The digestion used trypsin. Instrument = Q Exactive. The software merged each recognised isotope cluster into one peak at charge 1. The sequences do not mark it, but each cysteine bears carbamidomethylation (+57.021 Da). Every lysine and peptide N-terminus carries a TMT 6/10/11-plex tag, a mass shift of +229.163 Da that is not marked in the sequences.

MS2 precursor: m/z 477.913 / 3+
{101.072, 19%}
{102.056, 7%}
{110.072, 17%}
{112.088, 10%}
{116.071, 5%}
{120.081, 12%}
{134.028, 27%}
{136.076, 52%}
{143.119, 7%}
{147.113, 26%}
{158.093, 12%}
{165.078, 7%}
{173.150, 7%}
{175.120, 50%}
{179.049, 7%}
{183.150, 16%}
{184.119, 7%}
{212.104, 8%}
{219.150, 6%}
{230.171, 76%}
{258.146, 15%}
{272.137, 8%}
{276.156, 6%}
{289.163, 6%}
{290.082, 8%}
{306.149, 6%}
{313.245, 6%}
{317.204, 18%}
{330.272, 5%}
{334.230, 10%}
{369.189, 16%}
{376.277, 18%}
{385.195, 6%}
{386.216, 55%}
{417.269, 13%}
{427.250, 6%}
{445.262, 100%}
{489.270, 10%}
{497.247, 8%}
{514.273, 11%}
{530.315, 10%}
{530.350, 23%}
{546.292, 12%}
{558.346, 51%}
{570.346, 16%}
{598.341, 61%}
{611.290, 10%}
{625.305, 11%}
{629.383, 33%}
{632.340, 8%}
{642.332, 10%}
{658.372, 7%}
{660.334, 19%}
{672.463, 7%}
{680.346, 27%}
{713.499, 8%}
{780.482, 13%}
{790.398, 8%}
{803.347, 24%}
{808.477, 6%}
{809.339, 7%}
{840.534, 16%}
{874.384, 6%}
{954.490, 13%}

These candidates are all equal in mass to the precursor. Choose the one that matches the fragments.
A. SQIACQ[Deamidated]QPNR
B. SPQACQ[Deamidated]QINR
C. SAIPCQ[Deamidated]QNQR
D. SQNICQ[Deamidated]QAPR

A
Ion types: b and y; matched: 10 for A, 4 for B, 2 for C and 3 for D.

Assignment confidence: probable, 95%
Peaks accounted for: y1 +R (175.120); y2 +N (289.163); y3 +P (386.216); y4 +Q (514.273); y6 +CQ[Deamidated] (803.347); y7 +A (874.384); b1 +S (317.204); b2 +Q (445.262); b3 +I (558.346); b4 +A (629.383); y1-NH3 (158.093); y2-NH3 (272.137); y3-NH3 (369.189); y4-NH3 (497.247); b2-H2O (427.250); a2 (417.269); a3 (530.350); immonium Q (101.072); immonium R-NH3 (112.088); cleaved tag (230.171)